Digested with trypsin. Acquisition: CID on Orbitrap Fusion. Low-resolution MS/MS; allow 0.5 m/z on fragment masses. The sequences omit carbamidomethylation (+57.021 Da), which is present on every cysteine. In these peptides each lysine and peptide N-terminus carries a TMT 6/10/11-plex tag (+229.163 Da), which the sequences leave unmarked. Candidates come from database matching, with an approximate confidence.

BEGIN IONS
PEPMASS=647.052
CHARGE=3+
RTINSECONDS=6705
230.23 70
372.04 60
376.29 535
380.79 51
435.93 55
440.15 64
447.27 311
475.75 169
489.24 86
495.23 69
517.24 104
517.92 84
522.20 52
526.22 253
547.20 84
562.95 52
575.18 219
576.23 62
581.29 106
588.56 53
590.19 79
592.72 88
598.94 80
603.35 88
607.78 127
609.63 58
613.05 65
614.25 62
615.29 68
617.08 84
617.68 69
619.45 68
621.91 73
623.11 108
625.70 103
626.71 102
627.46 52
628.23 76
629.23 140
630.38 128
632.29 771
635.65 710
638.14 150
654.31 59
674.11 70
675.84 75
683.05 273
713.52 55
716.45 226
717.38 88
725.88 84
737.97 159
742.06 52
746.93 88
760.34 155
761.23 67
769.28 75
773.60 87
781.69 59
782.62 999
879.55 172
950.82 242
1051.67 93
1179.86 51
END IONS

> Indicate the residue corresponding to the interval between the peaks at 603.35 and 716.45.
A gap of 113.10 fits leucine or isoleucine (L/I), residue mass 113.08.

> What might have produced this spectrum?
FLLLYATQQGQAK - firm, 99%

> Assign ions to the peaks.
376.29 = y1+ | 447.27 = y2+ | 632.29 = y4+ | 760.34 = y5+ | 380.79 = y5++ | 495.23 = y7++ | 725.88 = y11++ | 603.35 = b3+ | 716.45 = b4+ | 879.55 = b5+ | 475.75 = b6++ | 1051.67 = b7+ | 526.22 = b7++ | 1179.86 = b8+ | 654.31 = b9++ | 683.05 = b10++ | 746.93 = b11++ | 782.62 = b12++ | 615.29 = y4-NH3+ | 517.24 = b7-H2O++ | 581.29 = b8-H2O++ | 737.97 = b11-H2O++ | 575.18 = y3+ or a3+ | 717.38 = b4+ isotope | 761.23 = y5+ isotope

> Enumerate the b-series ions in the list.
b3, b4, b5, b6, b7, b8, b9, b10, b11 and b12.